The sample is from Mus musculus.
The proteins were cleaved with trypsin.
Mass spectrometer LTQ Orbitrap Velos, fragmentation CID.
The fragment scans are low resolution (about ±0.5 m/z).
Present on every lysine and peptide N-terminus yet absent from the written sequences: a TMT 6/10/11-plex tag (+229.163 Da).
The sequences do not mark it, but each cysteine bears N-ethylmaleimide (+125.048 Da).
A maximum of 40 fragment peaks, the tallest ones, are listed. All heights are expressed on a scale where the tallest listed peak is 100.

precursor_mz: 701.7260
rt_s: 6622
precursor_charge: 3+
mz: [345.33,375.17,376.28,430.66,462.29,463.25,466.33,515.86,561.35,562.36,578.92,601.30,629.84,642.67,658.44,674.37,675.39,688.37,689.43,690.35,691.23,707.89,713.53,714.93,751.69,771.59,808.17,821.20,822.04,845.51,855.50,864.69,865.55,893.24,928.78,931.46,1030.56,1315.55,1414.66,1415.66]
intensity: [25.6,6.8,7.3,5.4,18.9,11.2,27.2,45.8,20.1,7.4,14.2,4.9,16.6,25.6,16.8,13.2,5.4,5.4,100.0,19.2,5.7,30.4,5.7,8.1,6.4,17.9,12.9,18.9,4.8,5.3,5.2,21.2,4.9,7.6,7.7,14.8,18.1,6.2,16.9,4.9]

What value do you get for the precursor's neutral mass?
A neutral mass of 2102.156 Da follows from (m/z − 1.00728) × 3.

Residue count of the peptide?
Residue count: 15.

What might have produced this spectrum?
VVDGIFAVCGVPESK
Reliability: firm
Close rivals: none found

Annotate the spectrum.
376.28 -> y1, 463.25 -> y2, 689.43 -> y4, 345.33 -> y4++, 845.51 -> y6, 713.53 -> b5, 931.46 -> b7, 466.33 -> b7++, 1030.56 -> b8, 515.86 -> b8++, 629.84 -> b9++, 1315.55 -> b10, 658.44 -> b10++, 1414.66 -> b11, 707.89 -> b11++, 821.20 -> b13++, 864.69 -> b14++, 855.50 -> b14-H2O++, 690.35 -> y4 M+1, 1415.66 -> b11 M+1

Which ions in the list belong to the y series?
y1, y2, y4 and y6.

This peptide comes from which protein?
Histidine--tRNA ligase, mitochondrial (Hars2, Q99KK9), residues 216 to 230.

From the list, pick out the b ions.
b5, b7, b8, b9, b10, b11, b13 and b14.